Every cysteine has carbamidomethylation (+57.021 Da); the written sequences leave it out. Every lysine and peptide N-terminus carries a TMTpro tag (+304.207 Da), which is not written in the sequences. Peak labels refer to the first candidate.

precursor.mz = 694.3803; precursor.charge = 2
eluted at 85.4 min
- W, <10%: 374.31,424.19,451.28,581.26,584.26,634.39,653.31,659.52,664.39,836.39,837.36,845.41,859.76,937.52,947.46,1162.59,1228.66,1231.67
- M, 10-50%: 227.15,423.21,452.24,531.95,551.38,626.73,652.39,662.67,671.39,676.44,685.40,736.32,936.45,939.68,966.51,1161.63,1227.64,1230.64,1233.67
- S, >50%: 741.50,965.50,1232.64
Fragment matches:
227.15: y2
423.21: y4
736.32: y7
936.45: y9
452.24: b1
551.38: b2
652.39: b3
836.39: b5
965.50: b6
1161.63: b8
1232.64: b9
634.39: b3-H2O
947.46: b6-H2O
685.40: precursor-H2O²⁺
653.31: b3 13C
966.51: b6 13C
1162.59: b8 13C
1233.67: b9 13C
Matches:
1) FVTPSEPVAH (0.99)
PTMs: only the fixed ones
Molecular formula: C58[13C]7H99N13[15N]2O18
Mass error: -0.5 ppm
Bonds covered: 7 of 9
Protein's organism: Homo sapiens
Precursor neutral mass: 1386.746 Da
Stretches of unproven order: P4-S5, P7-V8

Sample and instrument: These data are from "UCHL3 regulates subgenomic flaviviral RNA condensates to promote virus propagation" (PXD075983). Organism: Homo sapiens. Sample conditions: strain: HEK293; material: streptavidin pulldown of cell lysate; extract: biotinylated proteins (BASU proximity labelling, streptavidin enrichment); mixed conditions: ZIKV sfRNA-BoxB or control RNA motif, Zika virus or mock infection. The sample was digested using trypsin. Recorded with CID fragmentation (instrument: Q Exactive HF). MS2 resolution: low (0.5 m/z tolerance).